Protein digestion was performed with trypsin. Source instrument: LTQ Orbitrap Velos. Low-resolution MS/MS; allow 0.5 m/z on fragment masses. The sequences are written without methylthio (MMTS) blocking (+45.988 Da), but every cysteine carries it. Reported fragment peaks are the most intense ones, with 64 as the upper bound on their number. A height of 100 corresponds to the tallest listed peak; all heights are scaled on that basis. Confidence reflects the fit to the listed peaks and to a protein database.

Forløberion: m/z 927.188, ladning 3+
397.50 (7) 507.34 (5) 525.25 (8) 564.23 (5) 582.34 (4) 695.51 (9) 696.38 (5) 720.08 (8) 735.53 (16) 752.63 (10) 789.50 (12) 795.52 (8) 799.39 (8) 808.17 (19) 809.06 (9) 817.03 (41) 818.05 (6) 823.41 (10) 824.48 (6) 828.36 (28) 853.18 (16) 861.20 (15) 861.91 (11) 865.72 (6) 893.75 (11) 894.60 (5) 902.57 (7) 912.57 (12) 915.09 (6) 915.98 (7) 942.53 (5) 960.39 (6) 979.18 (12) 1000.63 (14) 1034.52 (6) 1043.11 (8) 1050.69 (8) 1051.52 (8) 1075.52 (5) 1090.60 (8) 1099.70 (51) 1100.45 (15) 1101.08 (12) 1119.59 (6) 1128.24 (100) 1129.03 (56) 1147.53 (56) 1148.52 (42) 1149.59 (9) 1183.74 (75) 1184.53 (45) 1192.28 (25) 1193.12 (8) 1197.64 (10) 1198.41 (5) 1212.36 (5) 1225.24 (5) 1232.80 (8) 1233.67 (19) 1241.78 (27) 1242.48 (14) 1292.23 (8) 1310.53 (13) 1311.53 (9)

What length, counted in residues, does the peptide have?
Its length is 27 residues.

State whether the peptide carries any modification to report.
None to report.

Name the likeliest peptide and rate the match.
TPVVQGPTPVVHEKYPVQGAPIVAPAK [secure]

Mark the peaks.
m/z 695.51: y7
m/z 823.41: y9
m/z 1050.69: y11
m/z 1147.53: y12
m/z 720.08: y14++
m/z 853.18: y16++
m/z 902.57: y17++
m/z 1000.63: y19++
m/z 1099.70: y21++
m/z 1128.24: y22++
m/z 752.63: y22+++
m/z 1192.28: y23++
m/z 1241.78: y24++
m/z 828.36: y24+++
m/z 861.20: y25+++
m/z 525.25: b5
m/z 582.34: b6
m/z 1075.52: b11
m/z 735.53: b14++
m/z 817.03: b15++
m/z 865.72: b16++
m/z 915.09: b17++
m/z 979.18: b18++
m/z 1043.11: b20++
m/z 1197.64: b23++
m/z 1090.60: y21-H2O++
m/z 507.34: b5-H2O
m/z 564.23: b6-H2O
m/z 808.17: b15-H2O++
m/z 893.75: y26+++ or y17-H2O++
m/z 696.38: y7 iso1
m/z 824.48: y9 iso1
m/z 1148.52: y12 iso1

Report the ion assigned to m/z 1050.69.
Peak m/z 1050.69 -> y11: the last 11 residues (VQGAPIVAPAK), charge 1+.

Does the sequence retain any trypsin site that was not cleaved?
1 skipped, after K14.